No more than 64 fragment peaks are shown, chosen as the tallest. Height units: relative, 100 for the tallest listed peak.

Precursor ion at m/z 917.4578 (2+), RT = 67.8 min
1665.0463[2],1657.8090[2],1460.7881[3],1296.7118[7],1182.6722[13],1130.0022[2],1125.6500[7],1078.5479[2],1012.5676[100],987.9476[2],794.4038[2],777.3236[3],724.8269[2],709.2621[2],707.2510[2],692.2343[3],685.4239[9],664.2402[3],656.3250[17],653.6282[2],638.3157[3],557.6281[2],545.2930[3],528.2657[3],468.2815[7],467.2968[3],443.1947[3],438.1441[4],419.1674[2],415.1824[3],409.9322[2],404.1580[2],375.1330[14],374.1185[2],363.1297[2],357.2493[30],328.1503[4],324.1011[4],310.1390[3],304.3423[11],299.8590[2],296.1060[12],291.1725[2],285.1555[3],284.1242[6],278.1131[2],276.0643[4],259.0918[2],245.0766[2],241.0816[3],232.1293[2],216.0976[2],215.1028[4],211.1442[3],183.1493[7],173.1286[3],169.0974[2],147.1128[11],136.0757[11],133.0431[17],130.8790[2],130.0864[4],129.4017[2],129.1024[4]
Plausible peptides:
1) VDC[Carbamidomethyl]YNGLPTESLQPIK (0.99)
Modifications: carbamidomethylation on C3 | Chemical formula: C80H128N20O27S | Error: +1.7 ppm | Observed mass: 1832.901 Da
Matched peaks: 129.1024 [y1-H2O+]; 130.0864 [y1-NH3+]; 133.0431 [imm C(cam)]; 136.0757 [imm Y]; 147.1128 [y1+]; 183.1493 [int LP-CO]; 211.1442 [int LP]; 215.1028 [b2+]; 276.0643 [int DC[Carbamidomethyl]]; 278.1131 [int YN]; 285.1555 [int NGL]; 296.1060 [int C[Carbamidomethyl]Y-CO]; 310.1390 [int PTE-H2O]; 324.1011 [int C[Carbamidomethyl]Y]; 328.1503 [int PTE]; 357.2493 [y3+]; 375.1330 [b3+]; 415.1824 [int PTES]; 438.1441 [int C[Carbamidomethyl]YN]; 467.2968 [y4-H2O+]; 468.2815 [y4-NH3+]; 528.2657 [int PTESL]; 656.3250 [int PTESLQ]; 685.4239 [y6+]; 692.2343 [b6-NH3+]; 709.2621 [b6+]; 1012.5676 [y9+]; 1125.6500 [y10+]; 1182.6722 [y11+]; 1296.7118 [y12+]

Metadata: The proteins were cleaved with trypsin. The instrument was Q Exactive.